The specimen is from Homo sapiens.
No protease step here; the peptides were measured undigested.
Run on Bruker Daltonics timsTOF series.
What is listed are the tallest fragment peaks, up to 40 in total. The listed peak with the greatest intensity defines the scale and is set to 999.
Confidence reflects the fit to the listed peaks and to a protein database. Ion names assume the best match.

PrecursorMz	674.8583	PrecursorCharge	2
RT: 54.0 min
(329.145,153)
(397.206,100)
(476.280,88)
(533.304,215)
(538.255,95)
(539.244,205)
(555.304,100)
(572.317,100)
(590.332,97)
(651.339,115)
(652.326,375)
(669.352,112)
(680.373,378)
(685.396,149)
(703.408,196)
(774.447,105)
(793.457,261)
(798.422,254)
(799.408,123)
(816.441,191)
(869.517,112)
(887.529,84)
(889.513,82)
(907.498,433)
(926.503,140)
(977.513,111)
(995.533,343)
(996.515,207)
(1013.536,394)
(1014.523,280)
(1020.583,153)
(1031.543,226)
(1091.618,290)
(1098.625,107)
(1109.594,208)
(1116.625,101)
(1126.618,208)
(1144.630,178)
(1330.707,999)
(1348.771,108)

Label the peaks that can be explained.
y4 (533.304), y5 +F (680.373), y6 +L (793.457), y7 +N (907.498), y8 +L (1020.583), y9 +A (1091.618), b3 +QEA (329.145), b6 +LNL (669.352), b9 +FKS (1031.543), b10 +I (1144.630), b5-H2O (538.255), b5-NH3 (539.244), b6-H2O (651.339), b6-NH3 (652.326), b8-H2O (926.503), b9-H2O (1013.536), b9-NH3 (1014.523), b10-H2O (1126.618), a10 (1116.625), LFKS internal (476.280)

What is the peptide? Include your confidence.
QEALNLFKSIW, 0.99

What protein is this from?
Guanine nucleotide-binding protein G(s) subunit alpha isoforms short (GNAS, P63092), residues 267 to 277.

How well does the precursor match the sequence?
The theoretical value, m/z 674.8666, yields a relative error of -12.3 ppm.

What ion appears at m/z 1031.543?
m/z 1031.543 is due to b9, that is, the first 9 residues (QEALNLFKS), charge 1+.